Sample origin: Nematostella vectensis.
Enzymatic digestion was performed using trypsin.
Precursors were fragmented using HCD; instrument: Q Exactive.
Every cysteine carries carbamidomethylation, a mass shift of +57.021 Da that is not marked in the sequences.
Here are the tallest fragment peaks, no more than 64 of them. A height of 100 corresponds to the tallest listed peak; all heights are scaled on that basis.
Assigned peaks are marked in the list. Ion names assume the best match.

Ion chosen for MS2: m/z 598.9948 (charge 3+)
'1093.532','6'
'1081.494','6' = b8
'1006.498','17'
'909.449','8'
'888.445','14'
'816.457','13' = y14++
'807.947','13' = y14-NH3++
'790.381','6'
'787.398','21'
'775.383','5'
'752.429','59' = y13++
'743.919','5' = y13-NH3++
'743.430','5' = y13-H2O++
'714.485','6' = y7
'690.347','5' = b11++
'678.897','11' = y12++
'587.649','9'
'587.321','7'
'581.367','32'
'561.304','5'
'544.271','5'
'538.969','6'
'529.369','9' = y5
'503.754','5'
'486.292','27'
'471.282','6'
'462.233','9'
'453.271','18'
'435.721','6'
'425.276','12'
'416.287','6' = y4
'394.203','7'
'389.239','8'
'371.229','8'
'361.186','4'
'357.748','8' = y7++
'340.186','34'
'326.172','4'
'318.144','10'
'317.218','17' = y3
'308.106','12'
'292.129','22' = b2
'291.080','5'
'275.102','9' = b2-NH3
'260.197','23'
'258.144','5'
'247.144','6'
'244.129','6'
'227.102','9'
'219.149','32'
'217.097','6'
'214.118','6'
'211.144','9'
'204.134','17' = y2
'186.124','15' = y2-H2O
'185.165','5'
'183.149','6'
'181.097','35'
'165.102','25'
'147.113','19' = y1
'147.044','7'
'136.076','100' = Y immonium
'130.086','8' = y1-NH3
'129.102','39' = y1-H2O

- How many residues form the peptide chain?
  Peptide length = 15 residues.

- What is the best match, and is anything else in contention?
  YQFLREEDGKLVLGK [very high, 99%]
Probably co-isolated: FVNVDKSPPEFNFQK (3+), giving b2 (247.144); b3 (361.186); y7 (909.449); y8 (1006.498); y9 (1093.532)